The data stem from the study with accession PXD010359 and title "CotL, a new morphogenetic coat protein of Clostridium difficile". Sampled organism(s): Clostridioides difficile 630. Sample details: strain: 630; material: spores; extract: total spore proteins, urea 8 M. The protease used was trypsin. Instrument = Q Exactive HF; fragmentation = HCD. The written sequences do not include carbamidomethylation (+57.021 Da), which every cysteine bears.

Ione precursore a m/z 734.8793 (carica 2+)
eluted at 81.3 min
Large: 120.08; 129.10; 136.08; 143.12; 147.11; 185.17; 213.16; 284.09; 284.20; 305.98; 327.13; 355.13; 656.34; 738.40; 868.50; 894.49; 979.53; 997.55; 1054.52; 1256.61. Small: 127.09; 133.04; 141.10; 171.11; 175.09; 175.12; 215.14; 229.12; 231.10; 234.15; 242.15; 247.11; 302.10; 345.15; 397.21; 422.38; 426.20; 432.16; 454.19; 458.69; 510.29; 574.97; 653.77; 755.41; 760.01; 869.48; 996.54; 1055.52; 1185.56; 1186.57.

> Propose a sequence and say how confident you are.
VLAMCGVDILYSK
Confidence: 99%

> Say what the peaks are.
y1 (147.11); y2 (234.15); y3 (397.21); y4 (510.29); y6 (738.40); y8 (894.49); y9 (1054.52); y10 (1185.56); y11 (1256.61); b2 (213.16); b3 (284.20); y1-H2O (129.10); a2 (185.17); DI internal (229.12); C(cam) immonium (133.04); Y immonium (136.08); y10+i (1186.57)

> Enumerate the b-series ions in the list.
b2 and b3.

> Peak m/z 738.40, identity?
Ion y6 is the peak at m/z 738.40: the last 6 residues (DILYSK), charge 1+.